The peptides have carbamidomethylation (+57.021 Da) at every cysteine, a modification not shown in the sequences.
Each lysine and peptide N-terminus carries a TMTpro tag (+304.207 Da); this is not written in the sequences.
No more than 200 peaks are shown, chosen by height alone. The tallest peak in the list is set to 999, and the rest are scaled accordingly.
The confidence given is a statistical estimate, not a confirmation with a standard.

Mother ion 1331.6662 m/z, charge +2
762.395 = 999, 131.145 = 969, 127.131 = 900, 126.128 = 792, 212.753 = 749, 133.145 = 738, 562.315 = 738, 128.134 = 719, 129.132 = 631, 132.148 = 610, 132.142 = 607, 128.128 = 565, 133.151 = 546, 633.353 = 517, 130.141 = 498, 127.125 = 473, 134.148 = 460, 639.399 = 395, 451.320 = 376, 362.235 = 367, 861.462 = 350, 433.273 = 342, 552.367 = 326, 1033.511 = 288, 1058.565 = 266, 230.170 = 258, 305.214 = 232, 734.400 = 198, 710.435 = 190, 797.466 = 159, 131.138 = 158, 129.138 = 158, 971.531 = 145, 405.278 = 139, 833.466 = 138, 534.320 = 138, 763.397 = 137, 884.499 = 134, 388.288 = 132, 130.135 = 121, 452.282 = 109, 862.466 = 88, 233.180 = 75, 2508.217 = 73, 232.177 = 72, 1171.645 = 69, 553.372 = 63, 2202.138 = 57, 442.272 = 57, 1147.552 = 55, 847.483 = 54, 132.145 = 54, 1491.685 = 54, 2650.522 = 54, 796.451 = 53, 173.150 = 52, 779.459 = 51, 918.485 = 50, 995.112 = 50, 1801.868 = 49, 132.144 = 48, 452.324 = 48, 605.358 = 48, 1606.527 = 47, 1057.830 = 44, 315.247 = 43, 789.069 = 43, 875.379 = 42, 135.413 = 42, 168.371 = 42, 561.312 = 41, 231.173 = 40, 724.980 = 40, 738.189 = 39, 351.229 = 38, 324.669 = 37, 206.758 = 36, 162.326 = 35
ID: GAEAEVGDNSEQLSSSSASTK [secure]
Modifications: only the fixed ones; Monoisotopic mass: 2661.3226 Da; Mass error: -1.8 ppm; Taxon: Rattus norvegicus; Neutral mass: 2661.318 Da; Order not fixed by the main ion series: S10-Q12
Peak annotations:
mz,ion
451.320,y1 +K
552.367,y2 +T
639.399,y3 +S
710.435,y4 +A
797.466,y5 +S
884.499,y6 +S
971.531,y7 +S
1058.565,y8 +S
1171.645,y9 +L
1801.868,y15
362.235,b1 +G
433.273,b2 +A
562.315,b3 +E
633.353,b4 +A
762.395,b5 +E
861.462,b6 +V
918.485,b7 +G
1033.511,b8 +D
1147.552,b9 +N
1491.685,b12 +SEQ
779.459,y5-H2O
405.278,a2
534.320,a3
605.358,a4
734.400,a5
833.466,a6
305.214,intact tag
126.128,reporter ion
127.125,reporter ion
127.131,reporter ion
128.128,reporter ion
128.134,reporter ion
129.132,reporter ion
129.138,reporter ion
130.135,reporter ion
130.141,reporter ion
131.138,reporter ion
131.145,reporter ion
132.142,reporter ion
132.144,reporter ion
132.145,reporter ion
132.148,reporter ion
133.145,reporter ion
133.151,reporter ion
134.148,reporter ion
452.324,y1 M+1
553.372,y2 M+1
763.397,b5 M+1
862.466,b6 M+1

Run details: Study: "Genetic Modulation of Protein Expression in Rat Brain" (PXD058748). The sample was sourced from Rattus norvegicus. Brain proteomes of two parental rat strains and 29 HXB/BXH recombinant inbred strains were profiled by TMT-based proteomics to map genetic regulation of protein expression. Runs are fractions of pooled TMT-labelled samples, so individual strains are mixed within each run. Digested with trypsin. Note that the data were acquired on Orbitrap Fusion with HCD fragmentation.